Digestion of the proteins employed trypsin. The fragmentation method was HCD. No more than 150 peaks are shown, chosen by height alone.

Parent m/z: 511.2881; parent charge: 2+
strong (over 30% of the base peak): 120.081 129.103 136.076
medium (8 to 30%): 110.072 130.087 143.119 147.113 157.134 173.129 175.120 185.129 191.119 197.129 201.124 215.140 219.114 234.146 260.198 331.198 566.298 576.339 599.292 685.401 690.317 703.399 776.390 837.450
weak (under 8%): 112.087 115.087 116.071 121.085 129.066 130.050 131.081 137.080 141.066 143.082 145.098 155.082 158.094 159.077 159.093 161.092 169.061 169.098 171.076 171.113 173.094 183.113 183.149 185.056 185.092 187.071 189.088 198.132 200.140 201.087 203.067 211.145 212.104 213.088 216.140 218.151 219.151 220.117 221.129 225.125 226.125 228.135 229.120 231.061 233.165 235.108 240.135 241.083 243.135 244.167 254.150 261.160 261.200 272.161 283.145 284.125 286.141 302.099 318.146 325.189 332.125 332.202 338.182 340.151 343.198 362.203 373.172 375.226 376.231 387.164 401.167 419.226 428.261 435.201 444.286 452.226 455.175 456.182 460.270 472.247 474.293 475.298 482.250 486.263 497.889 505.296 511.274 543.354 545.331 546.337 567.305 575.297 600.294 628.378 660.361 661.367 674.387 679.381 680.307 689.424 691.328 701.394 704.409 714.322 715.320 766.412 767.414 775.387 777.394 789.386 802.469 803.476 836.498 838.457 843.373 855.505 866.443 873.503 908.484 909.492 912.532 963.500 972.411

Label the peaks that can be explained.
120.08	imm F
121.09	imm F isotope
129.10	y1-H2O
130.09	y1-NH3
147.11	y1
157.13	a2
185.13	b2
234.15	y2
254.15	internal-ASL-H2O
272.16	internal-ASL
325.19	b4-H2O
343.20	b4
362.20	y4
419.23	y5
566.30	y6
567.31	y6 isotope
661.37	y7-H2O
679.38	y7
766.41	y8
767.41	y8 isotope
837.45	y9
838.46	y9 isotope
908.48	y10
909.49	y10 isotope

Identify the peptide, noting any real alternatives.
LAASLFGGASK (99%)

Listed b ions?
b2 and b4.

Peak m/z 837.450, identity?
mz=837.450; ion=y9; description=the last 9 residues (ASLFGGASK), charge 1+

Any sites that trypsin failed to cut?
None were missed.

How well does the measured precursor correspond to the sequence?
The computed m/z is 511.2875; the error is therefore +1.2 ppm.